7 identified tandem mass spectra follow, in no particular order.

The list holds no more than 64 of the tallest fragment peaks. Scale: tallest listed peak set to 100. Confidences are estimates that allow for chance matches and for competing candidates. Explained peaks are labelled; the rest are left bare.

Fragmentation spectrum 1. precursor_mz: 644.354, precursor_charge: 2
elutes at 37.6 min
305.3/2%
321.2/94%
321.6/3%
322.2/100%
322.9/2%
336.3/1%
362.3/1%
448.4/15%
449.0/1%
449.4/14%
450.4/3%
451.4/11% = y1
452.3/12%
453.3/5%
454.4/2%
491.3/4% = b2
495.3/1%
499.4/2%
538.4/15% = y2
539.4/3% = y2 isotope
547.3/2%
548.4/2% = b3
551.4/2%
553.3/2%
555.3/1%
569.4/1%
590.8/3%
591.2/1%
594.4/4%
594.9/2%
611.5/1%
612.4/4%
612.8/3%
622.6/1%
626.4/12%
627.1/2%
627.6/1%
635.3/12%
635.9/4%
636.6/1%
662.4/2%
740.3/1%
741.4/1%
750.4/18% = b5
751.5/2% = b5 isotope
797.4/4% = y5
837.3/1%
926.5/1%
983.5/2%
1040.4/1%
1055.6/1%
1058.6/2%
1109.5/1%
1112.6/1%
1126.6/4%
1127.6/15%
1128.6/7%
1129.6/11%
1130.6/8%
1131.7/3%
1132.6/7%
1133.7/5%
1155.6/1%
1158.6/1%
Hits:
1) [TMTpro]-GEGSDSK[TMTpro] (90%)
PTMs: a TMTpro tag on the N-terminus and a TMTpro tag on K7
Monoisotopic mass: 1286.6963 Da
Cleavages seen: 4 of 6
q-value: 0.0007
Measured neutral mass: 1286.693 Da

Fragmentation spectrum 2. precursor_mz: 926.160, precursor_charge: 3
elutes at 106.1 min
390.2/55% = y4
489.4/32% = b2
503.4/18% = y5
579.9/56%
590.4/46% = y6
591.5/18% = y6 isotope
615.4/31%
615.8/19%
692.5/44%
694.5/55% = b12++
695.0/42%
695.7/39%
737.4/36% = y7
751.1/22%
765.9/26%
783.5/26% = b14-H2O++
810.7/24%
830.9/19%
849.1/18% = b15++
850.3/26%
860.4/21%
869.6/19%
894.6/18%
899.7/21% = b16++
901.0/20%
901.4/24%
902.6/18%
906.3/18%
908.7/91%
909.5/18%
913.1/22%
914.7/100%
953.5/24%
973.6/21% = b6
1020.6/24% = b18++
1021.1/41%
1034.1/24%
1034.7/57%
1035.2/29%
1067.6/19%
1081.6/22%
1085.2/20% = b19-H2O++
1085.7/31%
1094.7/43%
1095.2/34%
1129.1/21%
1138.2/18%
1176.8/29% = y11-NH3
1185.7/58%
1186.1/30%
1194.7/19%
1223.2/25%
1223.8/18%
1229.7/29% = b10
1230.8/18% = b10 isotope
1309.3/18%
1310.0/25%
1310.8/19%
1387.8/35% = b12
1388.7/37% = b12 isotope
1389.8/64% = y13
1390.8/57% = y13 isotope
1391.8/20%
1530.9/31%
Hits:
1) [TMTpro]-LAPEEEAGGAGTPVITEIFSLGGTR (90%)
PTMs: a TMTpro tag on the N-terminus
Monoisotopic mass: 2775.4615 Da
Cleavages seen: 10 of 24
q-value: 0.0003
Measured neutral mass: 2775.458 Da

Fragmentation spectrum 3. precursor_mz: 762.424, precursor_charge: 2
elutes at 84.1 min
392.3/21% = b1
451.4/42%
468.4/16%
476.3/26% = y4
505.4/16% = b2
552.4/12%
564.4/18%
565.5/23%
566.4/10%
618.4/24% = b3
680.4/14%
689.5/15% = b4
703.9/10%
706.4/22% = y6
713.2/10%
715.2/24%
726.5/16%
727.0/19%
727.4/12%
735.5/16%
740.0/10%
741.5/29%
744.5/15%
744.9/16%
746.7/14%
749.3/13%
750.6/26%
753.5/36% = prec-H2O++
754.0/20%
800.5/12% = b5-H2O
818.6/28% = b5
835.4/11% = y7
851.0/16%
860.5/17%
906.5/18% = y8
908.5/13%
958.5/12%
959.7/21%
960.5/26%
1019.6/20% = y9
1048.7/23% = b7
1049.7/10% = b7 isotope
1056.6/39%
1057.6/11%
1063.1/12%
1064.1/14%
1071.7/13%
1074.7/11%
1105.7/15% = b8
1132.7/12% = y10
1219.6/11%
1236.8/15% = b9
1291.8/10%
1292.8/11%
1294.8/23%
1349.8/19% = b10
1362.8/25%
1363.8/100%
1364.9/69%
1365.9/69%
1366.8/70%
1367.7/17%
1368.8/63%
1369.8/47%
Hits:
1) [TMTpro]-SILAETEGMLR (99%)
PTMs: a TMTpro tag on the N-terminus
Monoisotopic mass: 1522.8350 Da
Cleavages seen: 9 of 10
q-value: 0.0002
Measured neutral mass: 1522.833 Da

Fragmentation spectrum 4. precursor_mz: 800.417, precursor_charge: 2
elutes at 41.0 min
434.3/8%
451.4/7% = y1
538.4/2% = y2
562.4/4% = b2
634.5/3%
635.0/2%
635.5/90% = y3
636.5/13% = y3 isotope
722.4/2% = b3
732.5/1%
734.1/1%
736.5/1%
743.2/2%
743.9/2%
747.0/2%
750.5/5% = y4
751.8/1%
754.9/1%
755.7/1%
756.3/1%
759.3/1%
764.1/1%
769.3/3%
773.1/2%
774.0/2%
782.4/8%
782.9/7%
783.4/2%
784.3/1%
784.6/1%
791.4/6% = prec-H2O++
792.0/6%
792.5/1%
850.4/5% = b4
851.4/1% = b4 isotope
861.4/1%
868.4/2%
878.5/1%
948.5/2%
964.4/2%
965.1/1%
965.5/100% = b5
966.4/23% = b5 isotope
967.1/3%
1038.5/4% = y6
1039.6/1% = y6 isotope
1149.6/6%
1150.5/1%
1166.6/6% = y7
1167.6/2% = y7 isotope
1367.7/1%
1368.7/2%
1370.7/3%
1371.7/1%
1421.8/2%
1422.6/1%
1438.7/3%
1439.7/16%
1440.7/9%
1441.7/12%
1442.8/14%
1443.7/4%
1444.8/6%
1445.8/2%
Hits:
1) [TMTpro]-EQC[Carbamidomethyl]QDPSK[TMTpro] (99%)
PTMs: a TMTpro tag on the N-terminus, carbamidomethylation on C3 and a TMTpro tag on K8
Monoisotopic mass: 1598.8220 Da
Cleavages seen: 7 of 7
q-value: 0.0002
Measured neutral mass: 1598.819 Da

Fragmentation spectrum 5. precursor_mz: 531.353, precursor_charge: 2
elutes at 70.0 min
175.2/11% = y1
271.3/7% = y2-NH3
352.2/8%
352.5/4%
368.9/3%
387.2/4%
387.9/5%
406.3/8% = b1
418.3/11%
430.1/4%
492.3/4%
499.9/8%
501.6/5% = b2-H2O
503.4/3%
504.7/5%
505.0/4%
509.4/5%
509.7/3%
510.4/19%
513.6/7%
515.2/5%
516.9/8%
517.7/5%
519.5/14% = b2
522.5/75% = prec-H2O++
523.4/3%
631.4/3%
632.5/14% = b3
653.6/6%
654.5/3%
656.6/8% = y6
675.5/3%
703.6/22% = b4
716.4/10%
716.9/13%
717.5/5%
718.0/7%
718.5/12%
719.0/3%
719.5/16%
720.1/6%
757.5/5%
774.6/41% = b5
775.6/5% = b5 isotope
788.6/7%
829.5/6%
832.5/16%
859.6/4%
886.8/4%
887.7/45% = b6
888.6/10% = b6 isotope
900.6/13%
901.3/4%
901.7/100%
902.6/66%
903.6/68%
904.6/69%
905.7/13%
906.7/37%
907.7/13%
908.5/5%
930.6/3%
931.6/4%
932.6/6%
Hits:
1) [TMTpro]-TLLAAIR (98%)
PTMs: a TMTpro tag on the N-terminus
Monoisotopic mass: 1060.6929 Da
Cleavages seen: 6 of 6
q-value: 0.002
Measured neutral mass: 1060.691 Da

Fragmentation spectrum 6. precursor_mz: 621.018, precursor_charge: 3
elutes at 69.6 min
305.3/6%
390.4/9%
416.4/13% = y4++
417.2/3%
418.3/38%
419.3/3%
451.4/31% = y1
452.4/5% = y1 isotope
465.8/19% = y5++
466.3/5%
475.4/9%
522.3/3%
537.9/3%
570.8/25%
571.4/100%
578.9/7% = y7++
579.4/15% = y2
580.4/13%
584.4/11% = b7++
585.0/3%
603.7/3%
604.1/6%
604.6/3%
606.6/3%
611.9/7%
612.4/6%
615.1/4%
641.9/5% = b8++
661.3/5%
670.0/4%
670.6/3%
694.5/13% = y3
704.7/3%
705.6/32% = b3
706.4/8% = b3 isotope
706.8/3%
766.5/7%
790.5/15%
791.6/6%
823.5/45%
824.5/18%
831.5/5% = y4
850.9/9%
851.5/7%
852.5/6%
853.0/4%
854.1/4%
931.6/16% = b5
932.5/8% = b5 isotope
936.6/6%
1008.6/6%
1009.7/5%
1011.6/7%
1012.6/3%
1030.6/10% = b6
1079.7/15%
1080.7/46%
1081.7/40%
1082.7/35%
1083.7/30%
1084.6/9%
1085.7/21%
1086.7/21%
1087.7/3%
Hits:
1) [TMTpro]-TWIPEVHDQK[TMTpro] (99%)
PTMs: a TMTpro tag on the N-terminus and a TMTpro tag on K10
Monoisotopic mass: 1860.0391 Da
Cleavages seen: 6 of 9
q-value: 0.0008
Measured neutral mass: 1860.032 Da

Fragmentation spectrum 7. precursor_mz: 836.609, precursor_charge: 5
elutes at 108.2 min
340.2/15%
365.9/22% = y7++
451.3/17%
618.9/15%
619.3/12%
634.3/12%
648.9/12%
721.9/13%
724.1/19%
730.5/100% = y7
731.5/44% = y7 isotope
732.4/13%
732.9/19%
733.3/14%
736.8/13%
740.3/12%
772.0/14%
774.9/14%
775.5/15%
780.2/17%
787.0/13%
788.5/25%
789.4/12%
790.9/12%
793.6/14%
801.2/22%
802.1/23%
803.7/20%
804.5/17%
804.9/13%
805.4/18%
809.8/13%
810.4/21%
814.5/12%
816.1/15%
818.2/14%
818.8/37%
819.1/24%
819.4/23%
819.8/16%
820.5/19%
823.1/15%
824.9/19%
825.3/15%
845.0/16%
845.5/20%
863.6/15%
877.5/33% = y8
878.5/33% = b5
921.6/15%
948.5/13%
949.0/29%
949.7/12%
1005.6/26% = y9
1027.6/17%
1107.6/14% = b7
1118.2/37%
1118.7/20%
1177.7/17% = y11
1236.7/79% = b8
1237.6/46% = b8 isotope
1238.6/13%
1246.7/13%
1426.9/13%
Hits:
1) [TMTpro]-VTEDENDEPIEIPSEDDGTVLLSTVTAQFPGAC[Carbamidomethyl]GLR (90%)
PTMs: a TMTpro tag on the N-terminus and carbamidomethylation on C33
Monoisotopic mass: 4178.0174 Da
Cleavages seen: 7 of 35
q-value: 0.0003
Measured neutral mass: 4178.009 Da

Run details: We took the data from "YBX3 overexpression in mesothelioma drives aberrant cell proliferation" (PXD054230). The sample is from Homo sapiens. The sample: material: cultured cells; extract: OOPS interface (RNA-bound proteins); mixed conditions: mesothelioma patient-derived cell lines 7T, 8T, 13T and healthy primary control cells. Proteins were cut into peptides with trypsin. Fragment spectra were generated by CID and measured on Orbitrap Fusion Lumos. Low-resolution MS/MS; allow 0.5 m/z on fragment masses.